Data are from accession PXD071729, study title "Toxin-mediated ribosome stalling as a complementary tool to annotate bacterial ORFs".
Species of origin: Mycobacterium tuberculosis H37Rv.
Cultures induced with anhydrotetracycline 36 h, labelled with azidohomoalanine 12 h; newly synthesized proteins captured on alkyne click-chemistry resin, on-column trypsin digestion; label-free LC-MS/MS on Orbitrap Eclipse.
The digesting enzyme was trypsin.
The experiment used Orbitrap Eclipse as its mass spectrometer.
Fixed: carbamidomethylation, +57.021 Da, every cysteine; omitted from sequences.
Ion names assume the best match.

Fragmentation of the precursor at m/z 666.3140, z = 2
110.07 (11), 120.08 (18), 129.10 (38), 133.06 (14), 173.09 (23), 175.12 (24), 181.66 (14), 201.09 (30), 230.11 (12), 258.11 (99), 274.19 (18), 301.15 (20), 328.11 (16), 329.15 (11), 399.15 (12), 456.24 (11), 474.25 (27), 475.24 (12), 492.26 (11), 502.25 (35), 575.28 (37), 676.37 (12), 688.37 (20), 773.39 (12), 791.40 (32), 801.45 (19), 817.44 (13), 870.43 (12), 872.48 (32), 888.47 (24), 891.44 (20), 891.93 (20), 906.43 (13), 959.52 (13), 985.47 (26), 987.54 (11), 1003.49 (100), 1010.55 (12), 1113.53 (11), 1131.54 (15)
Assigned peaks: 175.12 [y1], 274.19 [y2], 492.26 [y3], 676.37 [y5], 791.40 [y6], 906.43 [y7], 1003.49 [y8], 502.25 [y8^2], 1131.54 [y10], 201.09 [b2], 258.11 [b3], 329.15 [b4], 474.25 [y3-H2O], 773.39 [y6-H2O], 985.47 [y8-H2O], 1113.53 [y10-H2O], 173.09 [a2], 230.11 [a3], 301.15 [a4], 328.11 [int PDD], 399.15 [int APDD]
Potential peptides:
1) AEGAPDDALW(+31.99)VR | 0.90
Precursor mass error: -1.4 ppm
Explained intensity: 61%
Source protein: Long-chain-fatty-acid--AMP ligase FadD32 (fadD32, O53580)
Position in protein: 462-473
Protein's organism: Mycobacterium tuberculosis
Neutral mass: 1330.613 Da